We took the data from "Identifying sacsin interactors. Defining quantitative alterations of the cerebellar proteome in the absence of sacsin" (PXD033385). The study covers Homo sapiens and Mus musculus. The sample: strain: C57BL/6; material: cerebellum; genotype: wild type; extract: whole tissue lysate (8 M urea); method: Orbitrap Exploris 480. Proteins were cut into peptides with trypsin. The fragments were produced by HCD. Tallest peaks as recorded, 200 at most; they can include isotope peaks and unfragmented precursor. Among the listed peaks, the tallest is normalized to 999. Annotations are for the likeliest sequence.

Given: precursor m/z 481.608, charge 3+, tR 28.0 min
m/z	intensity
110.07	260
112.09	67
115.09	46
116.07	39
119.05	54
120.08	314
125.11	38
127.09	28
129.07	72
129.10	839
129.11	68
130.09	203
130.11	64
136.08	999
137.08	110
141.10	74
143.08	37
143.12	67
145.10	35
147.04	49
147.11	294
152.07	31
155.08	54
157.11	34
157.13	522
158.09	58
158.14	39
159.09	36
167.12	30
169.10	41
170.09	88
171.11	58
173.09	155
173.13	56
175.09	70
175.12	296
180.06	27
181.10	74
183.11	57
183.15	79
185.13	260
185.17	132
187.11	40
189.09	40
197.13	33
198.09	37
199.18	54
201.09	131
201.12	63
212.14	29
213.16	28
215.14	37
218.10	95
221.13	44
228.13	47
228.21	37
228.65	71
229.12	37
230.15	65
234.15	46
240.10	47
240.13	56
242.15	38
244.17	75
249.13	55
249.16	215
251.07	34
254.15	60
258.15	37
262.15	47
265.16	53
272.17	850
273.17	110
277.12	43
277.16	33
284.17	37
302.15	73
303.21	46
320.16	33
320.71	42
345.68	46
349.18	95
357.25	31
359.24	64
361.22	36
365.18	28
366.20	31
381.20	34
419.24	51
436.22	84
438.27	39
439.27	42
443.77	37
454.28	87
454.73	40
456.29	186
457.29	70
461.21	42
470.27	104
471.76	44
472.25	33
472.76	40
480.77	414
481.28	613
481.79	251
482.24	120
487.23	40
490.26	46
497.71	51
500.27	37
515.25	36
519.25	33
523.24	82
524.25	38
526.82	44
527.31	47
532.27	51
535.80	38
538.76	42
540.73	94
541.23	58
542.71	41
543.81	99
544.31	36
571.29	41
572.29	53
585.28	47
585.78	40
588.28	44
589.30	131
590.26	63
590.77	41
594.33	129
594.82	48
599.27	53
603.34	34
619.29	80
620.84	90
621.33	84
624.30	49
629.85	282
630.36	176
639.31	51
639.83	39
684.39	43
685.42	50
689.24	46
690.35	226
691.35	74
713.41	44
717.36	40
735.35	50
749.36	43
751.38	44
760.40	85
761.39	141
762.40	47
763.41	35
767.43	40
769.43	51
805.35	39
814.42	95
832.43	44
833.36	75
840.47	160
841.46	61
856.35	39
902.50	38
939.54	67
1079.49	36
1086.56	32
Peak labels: 110.07 [imm(H)], 112.09 [imm(R-NH3)], 120.08 [imm(F)], 129.10 [y1-H2O], 129.11 [imm(R)], 130.09 [y1-NH3], 130.11 [y1-H2O 13C], 147.11 [y1], 157.13 [a2], 158.14 [a2 13C], 167.12 [b2-H2O], 185.13 [b2], 234.15 [y2], 470.27 [y8++], 543.81 [y9++], 544.31 [y9++ 13C], 594.33 [y10++], 603.34 [b6], 620.84 [y11-H2O++], 621.33 [y11-NH3++], 629.85 [y11++], 769.43 [y6], 840.47 [y7], 939.54 [y8]
Top candidate: ALATFVAHRELSK
Match confidence: almost certain, 99%
Other candidates: -
Chemical formula: C65H107N19O18 | Monoisotopic mass: 1441.8041 Da | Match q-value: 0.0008 | Protein match: Acyl-coenzyme A thioesterase 11 (Acot11, Q8VHQ9) | Residues the ladder does not order: A1-L2, H8-L11